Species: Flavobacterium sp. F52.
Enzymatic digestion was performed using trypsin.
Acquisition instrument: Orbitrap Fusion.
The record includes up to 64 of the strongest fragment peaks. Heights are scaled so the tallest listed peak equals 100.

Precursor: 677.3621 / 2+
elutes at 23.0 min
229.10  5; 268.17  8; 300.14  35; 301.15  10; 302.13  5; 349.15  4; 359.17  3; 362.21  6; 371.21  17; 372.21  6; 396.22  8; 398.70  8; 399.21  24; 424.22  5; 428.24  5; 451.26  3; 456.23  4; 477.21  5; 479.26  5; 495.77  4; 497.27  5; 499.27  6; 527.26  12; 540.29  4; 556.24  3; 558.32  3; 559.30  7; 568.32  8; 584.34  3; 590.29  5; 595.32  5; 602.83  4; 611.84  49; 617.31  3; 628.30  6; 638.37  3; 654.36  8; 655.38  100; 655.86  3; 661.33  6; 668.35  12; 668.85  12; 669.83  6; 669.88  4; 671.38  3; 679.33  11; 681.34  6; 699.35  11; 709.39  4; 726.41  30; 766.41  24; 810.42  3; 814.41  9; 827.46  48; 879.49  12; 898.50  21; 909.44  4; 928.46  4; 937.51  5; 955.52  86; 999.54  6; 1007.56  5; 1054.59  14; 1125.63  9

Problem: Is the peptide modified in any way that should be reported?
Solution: The answer is no.

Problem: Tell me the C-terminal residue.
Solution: That is lysine (K).

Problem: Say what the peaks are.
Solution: y_4 362.21; y_6 558.32; y_7 655.38; y_8 726.41; y_9 827.46; y_10 898.50; y_11 955.52; y_12 1054.59; y_13 1125.63; y_14^2+ 611.84; b_2 229.10; b_3 300.14; b_4 399.21; b_5 456.23; b_6 527.26; b_7 628.30; b_8 699.35; y_8-NH3 709.39; y_9-NH3 810.42; y_11-H2O 937.51; y_14-H2O^2+ 602.83; b_8-H2O 681.34; a_4 371.21; a_6 499.27; p-H2O^2+ 668.35; p-NH3^2+ 668.85; internal PAV 268.17; internal GATA 301.15; internal PAVGA 396.22; internal PAVGAT 497.27

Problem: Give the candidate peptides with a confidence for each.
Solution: MPAVGATAPPVGSAK - 0.99

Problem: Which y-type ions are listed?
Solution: y4, y6, y7, y8, y9, y10, y11, y12, y13 and y14.

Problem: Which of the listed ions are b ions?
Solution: b2, b3, b4, b5, b6, b7 and b8.